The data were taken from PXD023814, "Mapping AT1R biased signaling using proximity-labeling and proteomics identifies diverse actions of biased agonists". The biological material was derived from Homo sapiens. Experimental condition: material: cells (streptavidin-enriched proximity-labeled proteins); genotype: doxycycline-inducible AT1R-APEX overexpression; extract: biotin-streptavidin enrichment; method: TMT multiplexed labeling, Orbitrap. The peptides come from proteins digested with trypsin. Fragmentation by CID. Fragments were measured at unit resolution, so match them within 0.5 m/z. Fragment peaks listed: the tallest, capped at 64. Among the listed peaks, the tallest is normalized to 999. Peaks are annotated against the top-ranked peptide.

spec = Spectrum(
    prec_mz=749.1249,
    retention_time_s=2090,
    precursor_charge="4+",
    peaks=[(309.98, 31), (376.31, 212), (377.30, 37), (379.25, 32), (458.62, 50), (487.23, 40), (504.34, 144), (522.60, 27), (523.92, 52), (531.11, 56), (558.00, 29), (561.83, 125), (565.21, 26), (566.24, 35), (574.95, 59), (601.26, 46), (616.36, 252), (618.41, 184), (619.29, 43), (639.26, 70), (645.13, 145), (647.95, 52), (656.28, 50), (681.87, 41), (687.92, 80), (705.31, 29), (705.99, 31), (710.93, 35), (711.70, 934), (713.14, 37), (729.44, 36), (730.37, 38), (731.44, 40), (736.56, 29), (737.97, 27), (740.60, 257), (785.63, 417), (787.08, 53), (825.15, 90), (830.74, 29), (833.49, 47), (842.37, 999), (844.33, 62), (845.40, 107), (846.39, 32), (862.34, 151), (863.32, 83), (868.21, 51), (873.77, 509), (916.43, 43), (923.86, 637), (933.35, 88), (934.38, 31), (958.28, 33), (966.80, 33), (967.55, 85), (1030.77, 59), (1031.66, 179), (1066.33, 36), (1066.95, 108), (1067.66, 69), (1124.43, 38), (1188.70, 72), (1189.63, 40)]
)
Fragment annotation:
y1 +K[TMT6plex]	376.31
y2 +Q	504.34
y3 +N	618.41
y5 +DE	862.34
y6 +A	933.35
b12^2	711.70
b13^2 +F	785.63
b14^2 +I	842.37
b15^2 +Y	923.86
b18^2 +SQA	1066.95
b20^2 +DE	1188.70
y4-18	729.44
y4-17	730.37
y5-17	845.40
y6-17	916.43
y1 13C	377.30
y3 13C	619.29
y5-17 13C	846.39
y5 13C	863.32
y6 13C	934.38
Rank 1: [TMT6plex]-TGPIQDHTGDGNFIYSQADENQK[TMT6plex] (confident)
PTMs: a TMT 6/10/11-plex tag on the N-terminus and a TMT 6/10/11-plex tag on K23
Cleavages seen: 9 of 22
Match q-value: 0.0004
Protein match: Neuropilin-1 (NRP1, O14786)
Taxon: Homo sapiens
Precursor neutral mass: 2992.470 Da
Order not shown by the fragments: T1-N12, S16-Q17, D19-E20